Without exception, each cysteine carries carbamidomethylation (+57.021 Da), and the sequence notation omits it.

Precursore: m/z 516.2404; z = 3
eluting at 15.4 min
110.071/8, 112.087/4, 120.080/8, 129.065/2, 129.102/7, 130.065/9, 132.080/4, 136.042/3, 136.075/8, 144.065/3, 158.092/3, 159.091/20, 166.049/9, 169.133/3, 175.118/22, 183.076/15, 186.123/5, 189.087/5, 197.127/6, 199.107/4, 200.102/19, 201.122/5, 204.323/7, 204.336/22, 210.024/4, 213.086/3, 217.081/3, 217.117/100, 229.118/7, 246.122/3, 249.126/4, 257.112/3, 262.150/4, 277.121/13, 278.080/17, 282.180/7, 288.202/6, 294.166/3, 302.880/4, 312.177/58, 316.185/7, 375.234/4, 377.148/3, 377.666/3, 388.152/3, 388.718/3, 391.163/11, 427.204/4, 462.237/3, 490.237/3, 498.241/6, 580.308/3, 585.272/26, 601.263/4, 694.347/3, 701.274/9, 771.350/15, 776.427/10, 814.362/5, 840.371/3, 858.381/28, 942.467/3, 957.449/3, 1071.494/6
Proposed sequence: AQIM[Dioxidation]NVSWSADHR
ID confidence: 90%
Matched intensity: 43%; Bond coverage: 10 of 12; Protein: Lipoamide acyltransferase component of branched-chain alpha-keto acid dehydrogenase complex, mitochondrial (Dbt, P53395); Position in protein: 441-453; Residues whose order the peaks leave open: A1-Q2, I3-M4
Peak labels:
  175.12 y1
  312.18 y2
  427.20 y3
  498.24 y4
  585.27 y5
  771.35 y6
  858.38 y7
  957.45 y8
  1071.49 y9
  200.10 b2
  158.09 y1-17
  294.17 y2-18
  377.67 y6-17^2
  840.37 y7-18
  183.08 b2-17
  377.15 int(M[Dioxidation]NV)
  391.16 int(IM[Dioxidation]N)
  110.07 imm H
  112.09 imm R-17
  159.09 imm W

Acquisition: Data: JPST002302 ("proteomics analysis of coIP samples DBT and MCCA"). Biological source: Mus musculus. Conditions of this sample: genotype: wild type; treatment: anti-DBT antibody pull-down. Enzyme used for proteolysis: trypsin. Data were collected with HCD fragmentation on Q Exactive.